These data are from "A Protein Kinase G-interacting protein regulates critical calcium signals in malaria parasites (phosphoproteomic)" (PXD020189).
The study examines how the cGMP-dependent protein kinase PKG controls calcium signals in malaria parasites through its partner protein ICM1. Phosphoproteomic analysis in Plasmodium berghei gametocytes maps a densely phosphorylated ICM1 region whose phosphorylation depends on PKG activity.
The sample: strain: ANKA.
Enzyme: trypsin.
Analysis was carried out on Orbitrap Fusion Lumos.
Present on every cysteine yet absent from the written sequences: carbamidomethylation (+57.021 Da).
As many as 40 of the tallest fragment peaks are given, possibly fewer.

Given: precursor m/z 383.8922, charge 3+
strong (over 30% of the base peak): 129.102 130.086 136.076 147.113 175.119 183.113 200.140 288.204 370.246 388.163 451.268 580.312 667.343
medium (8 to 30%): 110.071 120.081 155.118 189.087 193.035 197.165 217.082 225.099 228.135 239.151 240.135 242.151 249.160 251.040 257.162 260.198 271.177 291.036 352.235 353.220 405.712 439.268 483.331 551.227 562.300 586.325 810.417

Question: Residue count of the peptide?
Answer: Number of residues: 9.

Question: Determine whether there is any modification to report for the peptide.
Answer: No modifications to list.

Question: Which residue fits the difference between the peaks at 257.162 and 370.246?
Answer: A residue mass of 113.084, that of leucine or isoleucine (L/I), matches the observed gap of 113.084.

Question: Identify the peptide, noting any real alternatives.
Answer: KQLLSEYIR
Reliability: very high

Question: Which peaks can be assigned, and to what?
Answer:
- 120.08: b2-H2O^2
- 136.08: imm Y
- 175.12: y1
- 189.09: internal SE-CO
- 217.08: internal SE
- 239.15: b2-H2O
- 240.14: b2-NH3
- 242.15: internal QL
- 257.16: b2
- 271.18: y2-NH3
- 288.20: y2
- 352.24: b3-H2O
- 353.22: b3-NH3
- 370.25: b3
- 451.27: y3
- 483.33: b4
- 562.30: y4-H2O
- 580.31: y4
- 667.34: y5

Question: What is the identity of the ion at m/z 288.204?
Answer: The signal at m/z 288.204 is annotated y2: the last 2 residues (IR), charge 1+.

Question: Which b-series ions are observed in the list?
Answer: b2, b3 and b4.

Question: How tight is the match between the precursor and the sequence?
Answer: The calculated m/z equals 383.8924; accordingly, the error equals -0.5 ppm.